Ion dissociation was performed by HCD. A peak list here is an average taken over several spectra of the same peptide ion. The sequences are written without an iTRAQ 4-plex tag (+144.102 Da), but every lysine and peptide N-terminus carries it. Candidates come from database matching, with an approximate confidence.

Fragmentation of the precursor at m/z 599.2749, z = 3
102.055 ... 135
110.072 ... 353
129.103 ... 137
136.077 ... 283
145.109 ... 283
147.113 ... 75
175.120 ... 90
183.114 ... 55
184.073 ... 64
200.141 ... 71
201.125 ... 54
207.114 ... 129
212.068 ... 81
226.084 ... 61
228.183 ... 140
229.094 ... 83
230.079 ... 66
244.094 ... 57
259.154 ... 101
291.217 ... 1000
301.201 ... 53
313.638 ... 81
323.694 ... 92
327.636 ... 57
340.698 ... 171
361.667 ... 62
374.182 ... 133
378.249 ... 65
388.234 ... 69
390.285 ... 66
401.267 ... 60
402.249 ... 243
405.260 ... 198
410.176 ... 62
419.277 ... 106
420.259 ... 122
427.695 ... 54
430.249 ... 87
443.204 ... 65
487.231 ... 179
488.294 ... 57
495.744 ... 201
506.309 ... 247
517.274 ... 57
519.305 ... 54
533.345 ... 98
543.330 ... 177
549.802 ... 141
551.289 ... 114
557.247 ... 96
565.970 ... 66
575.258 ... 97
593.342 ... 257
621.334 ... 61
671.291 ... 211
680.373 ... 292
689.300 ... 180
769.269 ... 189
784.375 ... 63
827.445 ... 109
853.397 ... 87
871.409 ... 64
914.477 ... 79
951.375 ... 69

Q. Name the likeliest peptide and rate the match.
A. NDS[Phospho]NNLSFSSSQK 98%

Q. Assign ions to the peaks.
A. [(145.109, "tag ion"), (183.114, "int LS-H2O"), (201.125, "int LS"), (229.094, "int NN"), (259.154, "b(1)"), (291.217, "y(1)"), (374.182, "b(2)"), (401.267, "y(2)-H2O"), (402.249, "y(2)-NH3"), (419.277, "y(2)"), (443.204, "b(3)-H3PO4"), (488.294, "y(3)-H2O"), (506.309, "y(3)"), (557.247, "b(4)-H3PO4"), (593.342, "y(4)"), (671.291, "b(5)-H3PO4"), (680.373, "y(5)"), (769.269, "b(5)"), (784.375, "b(6)-H3PO4"), (827.445, "y(6)"), (871.409, "b(7)-H3PO4"), (914.477, "y(7)"), (951.375, "b(7)-H2O")]

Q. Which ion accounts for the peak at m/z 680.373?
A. Peak at m/z 680.373, assigned y(5): the last 5 residues (SSSQK), charge 1+.

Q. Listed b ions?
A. b1, b2 and b5.

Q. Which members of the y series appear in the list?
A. y1, y2, y3, y4, y5, y6 and y7.